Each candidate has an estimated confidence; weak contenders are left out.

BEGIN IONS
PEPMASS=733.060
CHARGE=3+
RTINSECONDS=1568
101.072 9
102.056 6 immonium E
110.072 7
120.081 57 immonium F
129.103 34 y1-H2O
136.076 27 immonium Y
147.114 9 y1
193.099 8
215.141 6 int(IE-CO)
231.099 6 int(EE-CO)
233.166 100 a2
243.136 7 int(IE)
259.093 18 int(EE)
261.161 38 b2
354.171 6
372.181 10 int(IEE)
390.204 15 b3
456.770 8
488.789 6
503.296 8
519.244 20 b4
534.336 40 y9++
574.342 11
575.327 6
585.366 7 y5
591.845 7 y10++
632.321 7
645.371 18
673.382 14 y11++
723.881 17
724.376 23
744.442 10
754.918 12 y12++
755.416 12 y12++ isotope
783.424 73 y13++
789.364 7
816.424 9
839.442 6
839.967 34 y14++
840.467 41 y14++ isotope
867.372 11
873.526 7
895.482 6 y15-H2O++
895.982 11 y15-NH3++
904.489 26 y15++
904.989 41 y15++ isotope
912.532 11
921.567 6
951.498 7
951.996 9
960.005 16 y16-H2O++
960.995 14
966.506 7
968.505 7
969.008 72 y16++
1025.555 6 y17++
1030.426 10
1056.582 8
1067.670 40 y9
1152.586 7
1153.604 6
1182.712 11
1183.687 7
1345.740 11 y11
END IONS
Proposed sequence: FIEEIGYYDPTKRPEVLK 0.99
PTMs: none
Calculated monoisotopic mass: 2196.1467 Da
Backbone bonds with an ion: 11 of 17
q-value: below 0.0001
Observed mass: 2196.158 Da
Order not shown by the fragments: P10-R13, P14-L17

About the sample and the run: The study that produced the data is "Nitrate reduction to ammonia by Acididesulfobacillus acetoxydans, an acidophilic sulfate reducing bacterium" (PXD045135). The sample originates from Acididesulfobacillus acetoxydans. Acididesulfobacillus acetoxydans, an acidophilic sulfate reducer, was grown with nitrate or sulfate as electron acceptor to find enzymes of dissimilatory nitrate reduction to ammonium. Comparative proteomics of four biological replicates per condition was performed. The sample: strain: DSM 29876; material: cells; medium: anoxic basal medium with glycerol and yeast extract; time: mid-exponential phase; treatment: sulfate as electron acceptor (20 mM sulfate). The digestion used trypsin. Instrument used: Orbitrap Exploris 480. Fragmentation used: HCD.